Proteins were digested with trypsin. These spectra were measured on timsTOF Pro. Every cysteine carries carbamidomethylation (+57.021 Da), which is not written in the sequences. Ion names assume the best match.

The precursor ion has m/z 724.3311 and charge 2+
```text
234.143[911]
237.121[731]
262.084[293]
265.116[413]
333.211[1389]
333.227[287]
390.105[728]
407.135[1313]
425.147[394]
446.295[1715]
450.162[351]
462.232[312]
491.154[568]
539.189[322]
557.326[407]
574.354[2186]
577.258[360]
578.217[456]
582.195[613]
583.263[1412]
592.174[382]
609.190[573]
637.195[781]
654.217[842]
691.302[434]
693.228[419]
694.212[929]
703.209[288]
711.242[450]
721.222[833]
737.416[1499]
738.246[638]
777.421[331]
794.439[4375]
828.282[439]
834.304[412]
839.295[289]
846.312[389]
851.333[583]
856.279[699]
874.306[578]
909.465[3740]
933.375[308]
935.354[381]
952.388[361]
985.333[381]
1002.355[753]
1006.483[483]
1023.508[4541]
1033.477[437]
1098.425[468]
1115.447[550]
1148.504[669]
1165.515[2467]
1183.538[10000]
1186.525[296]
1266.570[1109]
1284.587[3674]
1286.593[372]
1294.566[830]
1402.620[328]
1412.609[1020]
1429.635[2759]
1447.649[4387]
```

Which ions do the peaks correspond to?
- y2, 234.143
- y3, 333.211
- y4, 446.295
- y5, 574.354
- y6, 737.416
- y7, 794.439
- y8, 909.465
- y9, 1023.508
- y10, 1183.538
- y11, 1284.587
- b2, 265.116
- b3, 425.147
- b4, 539.189
- b5, 654.217
- b6, 711.242
- b7, 874.306
- b8, 1002.355
- b9, 1115.447
- y5-NH3, 557.326
- y9-NH3, 1006.483
- y10-H2O, 1165.515
- y10-H2O 2+, 583.263
- y11-H2O, 1266.570
- b3-H2O, 407.135
- b5-NH3, 637.195
- b6-H2O, 693.228
- b6-NH3, 694.212
- b8-NH3, 985.333
- b9-NH3, 1098.425
- a2, 237.121
- precursor, 1447.649
- internal TC, 262.084
- internal CND, 390.105
- internal NDGY, 450.162
- internal GYQI, 462.232
- internal TCND, 491.154

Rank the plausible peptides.
YTCNDGYQIVSK
Certainty: 0.99